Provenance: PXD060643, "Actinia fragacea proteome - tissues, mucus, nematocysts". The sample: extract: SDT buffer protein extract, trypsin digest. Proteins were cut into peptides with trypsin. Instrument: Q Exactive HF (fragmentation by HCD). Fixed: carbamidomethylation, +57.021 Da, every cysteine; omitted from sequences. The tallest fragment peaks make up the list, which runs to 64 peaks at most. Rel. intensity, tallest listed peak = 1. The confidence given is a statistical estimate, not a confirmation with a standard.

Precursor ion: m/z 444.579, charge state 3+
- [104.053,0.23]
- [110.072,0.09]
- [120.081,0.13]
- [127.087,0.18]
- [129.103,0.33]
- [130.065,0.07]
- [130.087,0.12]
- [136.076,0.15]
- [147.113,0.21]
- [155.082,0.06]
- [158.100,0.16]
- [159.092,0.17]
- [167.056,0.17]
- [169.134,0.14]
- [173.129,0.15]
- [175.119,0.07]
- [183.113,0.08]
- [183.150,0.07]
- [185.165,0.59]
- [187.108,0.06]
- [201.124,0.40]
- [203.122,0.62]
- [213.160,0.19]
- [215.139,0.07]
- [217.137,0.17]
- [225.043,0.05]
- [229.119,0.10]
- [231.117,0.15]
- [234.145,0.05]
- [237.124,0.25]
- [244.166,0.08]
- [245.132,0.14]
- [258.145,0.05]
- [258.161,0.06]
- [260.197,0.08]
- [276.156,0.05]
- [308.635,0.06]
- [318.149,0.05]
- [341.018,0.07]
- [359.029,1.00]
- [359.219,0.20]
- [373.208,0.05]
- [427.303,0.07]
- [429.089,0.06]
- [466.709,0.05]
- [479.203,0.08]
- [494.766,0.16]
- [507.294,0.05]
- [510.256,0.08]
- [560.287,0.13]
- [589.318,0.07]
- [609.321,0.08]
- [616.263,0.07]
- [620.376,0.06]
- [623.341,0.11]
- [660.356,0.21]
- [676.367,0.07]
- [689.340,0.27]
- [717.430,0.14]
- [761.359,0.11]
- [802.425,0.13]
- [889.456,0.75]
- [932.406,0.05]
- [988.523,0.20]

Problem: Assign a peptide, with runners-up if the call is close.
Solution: VLMVSICRPEK
Confidence: 99%

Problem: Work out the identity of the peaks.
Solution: 147.113 is y1; 276.156 is y2; 373.208 is y3; 187.108 is y3 2+; 689.340 is y5; 802.425 is y6; 889.456 is y7; 988.523 is y8; 494.766 is y8 2+; 560.287 is y9 2+; 213.160 is b2; 129.103 is y1-H2O; 130.087 is y1-NH3; 258.145 is y2-H2O; 185.165 is a2; 318.149 is int MVS; 104.053 is M immonium